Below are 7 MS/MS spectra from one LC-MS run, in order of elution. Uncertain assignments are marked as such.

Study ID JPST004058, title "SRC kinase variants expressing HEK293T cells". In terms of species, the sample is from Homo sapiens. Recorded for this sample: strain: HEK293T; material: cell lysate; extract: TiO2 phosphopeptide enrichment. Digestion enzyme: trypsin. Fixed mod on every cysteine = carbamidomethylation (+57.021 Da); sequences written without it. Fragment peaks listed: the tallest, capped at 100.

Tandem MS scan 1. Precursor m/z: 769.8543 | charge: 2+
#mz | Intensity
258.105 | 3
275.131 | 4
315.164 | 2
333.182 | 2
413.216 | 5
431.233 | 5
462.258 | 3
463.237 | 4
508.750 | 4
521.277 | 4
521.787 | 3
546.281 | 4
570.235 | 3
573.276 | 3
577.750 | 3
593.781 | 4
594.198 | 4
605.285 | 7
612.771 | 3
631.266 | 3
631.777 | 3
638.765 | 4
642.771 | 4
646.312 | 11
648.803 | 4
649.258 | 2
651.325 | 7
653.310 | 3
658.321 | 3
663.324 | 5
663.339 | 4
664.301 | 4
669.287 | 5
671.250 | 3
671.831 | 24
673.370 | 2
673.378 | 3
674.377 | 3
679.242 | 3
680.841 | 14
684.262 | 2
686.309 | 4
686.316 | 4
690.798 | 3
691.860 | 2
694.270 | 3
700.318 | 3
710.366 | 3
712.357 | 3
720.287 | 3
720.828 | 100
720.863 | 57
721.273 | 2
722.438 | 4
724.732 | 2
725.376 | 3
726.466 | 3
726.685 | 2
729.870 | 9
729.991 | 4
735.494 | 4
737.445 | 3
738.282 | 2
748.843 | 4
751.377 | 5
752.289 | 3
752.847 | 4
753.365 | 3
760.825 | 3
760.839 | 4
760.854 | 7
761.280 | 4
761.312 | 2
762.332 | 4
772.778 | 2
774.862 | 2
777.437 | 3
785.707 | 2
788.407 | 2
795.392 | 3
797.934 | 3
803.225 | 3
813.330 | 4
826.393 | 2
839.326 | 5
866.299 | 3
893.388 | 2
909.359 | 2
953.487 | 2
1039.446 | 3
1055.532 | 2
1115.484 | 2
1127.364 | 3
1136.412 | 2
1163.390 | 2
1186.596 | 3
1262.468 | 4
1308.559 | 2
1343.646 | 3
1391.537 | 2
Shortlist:
#1 VGSAAPSRS[Phospho]PSETGR, probability 0.50
#2 VGSAAPS[Phospho]RSPSETGR, probability 0.35
Source protein: Protein FAM8A1 (FAM8A1, Q9UBU6)
Position in protein: 221-235
Fragment ions, taking the likeliest candidate:
mz,ion
720.86,prec-H3PO4++
646.31,y6
605.29,b13-H3PO4++
813.33,y7
760.84,prec-H2O++
612.77,y11++
333.18,y3
893.39,b9
1055.53,y10-H3PO4
315.16,b4

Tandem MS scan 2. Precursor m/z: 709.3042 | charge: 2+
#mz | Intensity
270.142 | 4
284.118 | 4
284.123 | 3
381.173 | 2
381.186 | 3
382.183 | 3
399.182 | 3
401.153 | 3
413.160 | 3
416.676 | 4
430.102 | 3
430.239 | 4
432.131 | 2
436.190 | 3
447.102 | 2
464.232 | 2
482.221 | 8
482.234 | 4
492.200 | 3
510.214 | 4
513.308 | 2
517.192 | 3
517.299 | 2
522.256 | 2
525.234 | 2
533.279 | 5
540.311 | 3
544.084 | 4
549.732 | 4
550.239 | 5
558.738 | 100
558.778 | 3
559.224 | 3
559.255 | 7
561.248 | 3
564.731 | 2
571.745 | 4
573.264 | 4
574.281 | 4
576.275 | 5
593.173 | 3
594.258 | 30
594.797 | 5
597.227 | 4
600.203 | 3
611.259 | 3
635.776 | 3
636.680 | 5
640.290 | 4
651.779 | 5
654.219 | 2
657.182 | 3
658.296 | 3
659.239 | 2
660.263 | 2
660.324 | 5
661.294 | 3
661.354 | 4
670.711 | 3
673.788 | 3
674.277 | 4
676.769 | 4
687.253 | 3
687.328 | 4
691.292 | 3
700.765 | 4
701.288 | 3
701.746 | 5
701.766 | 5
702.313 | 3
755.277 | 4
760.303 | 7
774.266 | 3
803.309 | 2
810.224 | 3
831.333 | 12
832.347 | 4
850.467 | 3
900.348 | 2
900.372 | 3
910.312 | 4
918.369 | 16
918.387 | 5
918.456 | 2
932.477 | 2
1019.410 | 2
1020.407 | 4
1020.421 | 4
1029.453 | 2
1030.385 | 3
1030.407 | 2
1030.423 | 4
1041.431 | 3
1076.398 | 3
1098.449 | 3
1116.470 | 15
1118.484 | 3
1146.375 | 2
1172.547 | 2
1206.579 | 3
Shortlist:
#1 ETAPTSAY[Phospho]SSPAR, probability 0.98
Precursor mass error: +1.1 ppm
Bonds covered: 7 of 12
Source protein: Heat shock 70 kDa protein 12A (HSPA12A, O43301)
Position in protein: 14-26
Fragment ions:
mz,ion
558.74,y10++
594.26,y11++
918.37,y8
1116.47,y10
831.33,y7
482.22,b5-H2O
760.30,y6
660.32,prec-H3PO4++
549.73,y10-H2O++
640.29,b7-H2O
510.21,y9++
270.14,int(TAP)
430.24,y4
399.18,b4
658.30,b7
635.78,y12-H2O++
284.12,b3-H2O
600.20,int(PTSAY[Phospho])
900.37,y8-H2O
1098.45,y10-H2O
381.17,b4-H2O
1019.41,y9

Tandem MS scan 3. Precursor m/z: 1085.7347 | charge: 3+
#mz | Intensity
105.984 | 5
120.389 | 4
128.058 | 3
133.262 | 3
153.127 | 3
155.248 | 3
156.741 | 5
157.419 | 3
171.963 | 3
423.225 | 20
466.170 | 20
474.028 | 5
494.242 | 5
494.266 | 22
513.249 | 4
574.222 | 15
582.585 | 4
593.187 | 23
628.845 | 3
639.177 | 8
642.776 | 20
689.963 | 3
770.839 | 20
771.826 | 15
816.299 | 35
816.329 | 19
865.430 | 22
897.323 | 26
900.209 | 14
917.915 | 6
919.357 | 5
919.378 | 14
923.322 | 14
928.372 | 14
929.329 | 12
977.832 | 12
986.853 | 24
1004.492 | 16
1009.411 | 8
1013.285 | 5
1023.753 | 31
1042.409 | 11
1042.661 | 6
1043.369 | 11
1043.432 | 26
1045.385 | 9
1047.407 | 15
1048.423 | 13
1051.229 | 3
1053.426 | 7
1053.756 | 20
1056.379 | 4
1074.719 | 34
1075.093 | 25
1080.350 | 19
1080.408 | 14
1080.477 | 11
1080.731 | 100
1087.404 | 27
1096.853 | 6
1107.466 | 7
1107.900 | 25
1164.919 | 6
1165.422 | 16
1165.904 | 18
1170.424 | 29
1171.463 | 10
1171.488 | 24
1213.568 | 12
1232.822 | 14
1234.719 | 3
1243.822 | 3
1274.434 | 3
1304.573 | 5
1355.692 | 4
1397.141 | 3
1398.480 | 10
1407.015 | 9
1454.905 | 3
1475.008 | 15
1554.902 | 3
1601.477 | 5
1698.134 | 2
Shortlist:
#1 EGQEENETCS[Phospho]GGNENQELQDGCSEAFEK, probability 0.40
#2 EGQEENET[Phospho]CSGGNENQELQDGCSEAFEK, probability 0.15
#3 something else, probability 0.45
Fragment ions, taking the likeliest candidate:
mz,ion
816.30,b7
494.27,y4
770.84,y13++
423.23,y3
1042.41,y9
1171.46,y21-H3PO4++
1601.48,b14

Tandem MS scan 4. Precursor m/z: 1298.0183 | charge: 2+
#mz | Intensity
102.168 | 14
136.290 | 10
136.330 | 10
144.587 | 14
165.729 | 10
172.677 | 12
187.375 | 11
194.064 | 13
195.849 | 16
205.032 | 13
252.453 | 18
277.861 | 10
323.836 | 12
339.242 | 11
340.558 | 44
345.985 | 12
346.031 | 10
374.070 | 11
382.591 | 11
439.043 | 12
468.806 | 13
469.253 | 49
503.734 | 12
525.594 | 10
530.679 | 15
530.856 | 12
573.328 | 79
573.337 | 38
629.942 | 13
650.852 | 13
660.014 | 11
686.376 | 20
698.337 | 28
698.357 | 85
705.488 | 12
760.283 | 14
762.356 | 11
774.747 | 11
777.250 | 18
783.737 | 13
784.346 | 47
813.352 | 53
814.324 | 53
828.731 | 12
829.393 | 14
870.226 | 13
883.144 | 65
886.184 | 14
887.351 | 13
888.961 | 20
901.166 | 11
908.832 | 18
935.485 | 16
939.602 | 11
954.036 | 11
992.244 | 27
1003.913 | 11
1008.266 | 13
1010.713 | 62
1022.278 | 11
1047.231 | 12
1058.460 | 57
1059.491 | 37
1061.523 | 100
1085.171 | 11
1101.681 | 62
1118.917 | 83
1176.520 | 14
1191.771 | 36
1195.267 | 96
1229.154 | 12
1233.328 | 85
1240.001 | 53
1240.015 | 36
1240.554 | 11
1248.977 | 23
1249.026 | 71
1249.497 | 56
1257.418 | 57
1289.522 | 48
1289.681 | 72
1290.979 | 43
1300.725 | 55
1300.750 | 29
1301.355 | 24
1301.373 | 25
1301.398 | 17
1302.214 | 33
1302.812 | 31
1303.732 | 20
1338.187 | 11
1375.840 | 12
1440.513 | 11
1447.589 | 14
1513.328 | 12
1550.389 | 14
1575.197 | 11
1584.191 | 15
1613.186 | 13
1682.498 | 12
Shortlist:
#1 HTGMASIDSSAPETTSDS[Phospho]S[Phospho]PTLSR, probability 0.20
#2 HTGMASIDSSAPETTS[Phospho]DSS[Phospho]PTLSR, probability 0.20
#3 HTGMASIDSSAPETT[Phospho]SDSS[Phospho]PTLSR, probability 0.05
#4 something else, probability 0.55
Fragment ions, taking the likeliest candidate:
mz,ion
1249.03,prec-H3PO4++
1058.46,b11
813.35,b8
1289.52,prec-NH3++
573.34,y5
698.34,b7
760.28,y13-H2O++
1440.51,y12

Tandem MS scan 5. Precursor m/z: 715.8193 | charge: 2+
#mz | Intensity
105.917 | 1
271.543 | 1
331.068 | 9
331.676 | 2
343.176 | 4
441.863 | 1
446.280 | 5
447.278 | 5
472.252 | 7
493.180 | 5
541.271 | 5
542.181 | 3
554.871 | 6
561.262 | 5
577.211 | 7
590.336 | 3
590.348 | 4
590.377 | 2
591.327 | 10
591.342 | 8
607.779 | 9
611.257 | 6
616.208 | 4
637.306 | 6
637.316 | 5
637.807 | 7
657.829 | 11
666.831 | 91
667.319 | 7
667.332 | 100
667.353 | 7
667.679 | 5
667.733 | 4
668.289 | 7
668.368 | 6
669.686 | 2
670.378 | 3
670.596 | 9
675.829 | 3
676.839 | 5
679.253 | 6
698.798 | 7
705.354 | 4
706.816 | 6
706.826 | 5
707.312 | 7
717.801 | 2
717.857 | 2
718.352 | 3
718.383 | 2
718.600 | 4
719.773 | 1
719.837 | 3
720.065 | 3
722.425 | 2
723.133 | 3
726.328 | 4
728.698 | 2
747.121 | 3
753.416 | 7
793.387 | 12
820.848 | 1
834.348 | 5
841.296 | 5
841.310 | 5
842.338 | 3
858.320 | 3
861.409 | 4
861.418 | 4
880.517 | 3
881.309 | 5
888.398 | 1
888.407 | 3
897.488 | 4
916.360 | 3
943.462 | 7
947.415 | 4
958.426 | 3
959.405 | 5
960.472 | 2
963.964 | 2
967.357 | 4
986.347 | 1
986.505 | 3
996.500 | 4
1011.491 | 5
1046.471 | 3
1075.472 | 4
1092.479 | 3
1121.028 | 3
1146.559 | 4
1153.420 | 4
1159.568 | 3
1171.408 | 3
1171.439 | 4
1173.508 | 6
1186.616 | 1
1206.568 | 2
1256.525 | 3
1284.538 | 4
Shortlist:
#1 SERVS[Phospho]SDGSWLK, probability 0.75
#2 SERVSS[Phospho]DGSWLK, probability 0.20
Source protein: Ras GTPase-activating-like protein IQGAP2 (IQGAP2, Q13576)
Position in protein: 591-602
Fragment ions, taking the likeliest candidate:
mz,ion
667.33,prec-H3PO4++ isotope
666.83,prec-H3PO4++
607.78,y10++
707.31,prec-NH3++
472.25,b4
577.21,b10-H2O++
706.82,prec-H2O++
959.41,y8
881.31,b8-NH3
541.27,b5-H3PO4
446.28,y3
841.31,b7
493.18,b9++
705.35,y6
1284.54,b11
967.36,b9-H2O
861.41,y8-H3PO4
1153.42,b10-H2O
1171.44,b10
1256.53,a11
590.34,y5
960.47,y9-H3PO4

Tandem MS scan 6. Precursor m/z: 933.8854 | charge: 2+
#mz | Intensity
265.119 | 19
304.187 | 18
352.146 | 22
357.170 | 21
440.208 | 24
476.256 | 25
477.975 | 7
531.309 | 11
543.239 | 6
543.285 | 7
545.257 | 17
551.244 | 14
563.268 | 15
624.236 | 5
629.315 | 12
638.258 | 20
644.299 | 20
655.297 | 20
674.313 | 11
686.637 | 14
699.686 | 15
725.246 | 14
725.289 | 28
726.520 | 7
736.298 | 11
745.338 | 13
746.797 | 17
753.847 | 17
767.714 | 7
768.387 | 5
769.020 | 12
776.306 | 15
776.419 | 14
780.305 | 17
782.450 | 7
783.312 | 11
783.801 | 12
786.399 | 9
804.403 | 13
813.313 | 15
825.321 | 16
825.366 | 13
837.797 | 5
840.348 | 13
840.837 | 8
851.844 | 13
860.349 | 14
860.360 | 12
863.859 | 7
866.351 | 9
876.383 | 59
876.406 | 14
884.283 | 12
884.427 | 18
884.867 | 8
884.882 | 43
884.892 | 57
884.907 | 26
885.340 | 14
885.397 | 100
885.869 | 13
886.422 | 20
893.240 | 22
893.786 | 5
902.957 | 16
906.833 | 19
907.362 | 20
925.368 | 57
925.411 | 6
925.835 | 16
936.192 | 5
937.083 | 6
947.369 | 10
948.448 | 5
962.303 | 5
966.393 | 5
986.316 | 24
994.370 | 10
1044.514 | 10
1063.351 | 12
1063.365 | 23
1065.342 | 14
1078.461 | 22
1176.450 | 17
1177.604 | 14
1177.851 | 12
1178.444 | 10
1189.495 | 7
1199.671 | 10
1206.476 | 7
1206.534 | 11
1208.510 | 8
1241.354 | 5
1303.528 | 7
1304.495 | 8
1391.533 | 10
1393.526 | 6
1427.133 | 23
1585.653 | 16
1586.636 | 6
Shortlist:
#1 STSVTSQIS[Phospho]NGSHMSYT, probability 0.90
#2 STSVTSQISNGS[Phospho]HMSYT, probability 0.05
Precursor mass error: +3.2 ppm
Bonds covered: 7 of 16
Source protein: Serine/threonine-protein kinase TAO1 (TAOK1, Q7L7X3)
Position in protein: 985-1001
Fragment ions, taking the likeliest candidate:
mz,ion
885.40,prec-H3PO4++ isotope
884.89,prec-H3PO4++
925.37,prec-NH3++
725.29,y6
352.15,y3-H2O
1078.46,y10-H3PO4
357.17,b4-H2O
638.26,y5
265.12,y2-H2O
746.80,y13++
1176.45,y10
545.26,b6-H2O
563.27,b6
825.37,b16-H3PO4++
804.40,b8
783.80,b15-H2O++
1063.35,y9
1206.53,y11-H3PO4
1044.51,b11-H3PO4
1391.53,y12
786.40,b8-H2O
1304.50,y11

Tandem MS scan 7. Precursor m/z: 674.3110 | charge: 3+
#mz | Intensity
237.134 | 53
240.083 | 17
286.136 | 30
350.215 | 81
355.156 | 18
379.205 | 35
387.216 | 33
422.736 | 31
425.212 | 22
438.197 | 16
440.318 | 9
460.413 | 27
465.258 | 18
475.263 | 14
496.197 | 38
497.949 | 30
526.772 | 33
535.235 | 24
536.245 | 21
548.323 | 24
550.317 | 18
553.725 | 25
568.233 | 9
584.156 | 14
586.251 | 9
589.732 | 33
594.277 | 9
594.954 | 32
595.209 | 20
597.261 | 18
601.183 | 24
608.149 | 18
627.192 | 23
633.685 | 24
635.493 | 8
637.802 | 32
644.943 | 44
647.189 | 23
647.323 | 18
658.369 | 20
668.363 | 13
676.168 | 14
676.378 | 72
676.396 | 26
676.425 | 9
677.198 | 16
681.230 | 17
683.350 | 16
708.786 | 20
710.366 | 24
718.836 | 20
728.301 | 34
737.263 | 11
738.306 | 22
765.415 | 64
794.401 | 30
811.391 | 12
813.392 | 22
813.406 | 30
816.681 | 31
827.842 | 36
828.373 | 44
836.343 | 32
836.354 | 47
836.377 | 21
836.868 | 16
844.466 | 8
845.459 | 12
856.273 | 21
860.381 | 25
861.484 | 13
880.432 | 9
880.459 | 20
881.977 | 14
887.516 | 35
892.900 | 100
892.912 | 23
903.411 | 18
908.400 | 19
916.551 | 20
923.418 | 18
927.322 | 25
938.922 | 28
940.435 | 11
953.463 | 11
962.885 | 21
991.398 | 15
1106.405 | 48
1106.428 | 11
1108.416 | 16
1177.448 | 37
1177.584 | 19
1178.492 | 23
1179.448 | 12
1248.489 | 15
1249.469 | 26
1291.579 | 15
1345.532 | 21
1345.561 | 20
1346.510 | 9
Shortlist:
#1 VHLPTQPAADTY[Phospho]SEFHK, probability 0.99
Precursor mass error: +1.0 ppm
Bonds covered: 9 of 16
Source protein: BCL-6 corepressor (BCOR, Q6W2J9)
Position in protein: 343-359
Fragment ions:
mz,ion
892.90,y15++
350.22,b3
676.38,b6
237.13,b2
836.35,y14++
496.20,y7++
1177.45,y9
827.84,y14-NH3++
728.30,y12-H2O++
387.22,b7++
422.74,b8++
860.38,b15-H2O++
548.32,b5
1345.53,y11
658.37,b6-H2O
647.32,y5
1248.49,y10
991.40,y7
1106.43,y8
844.47,b8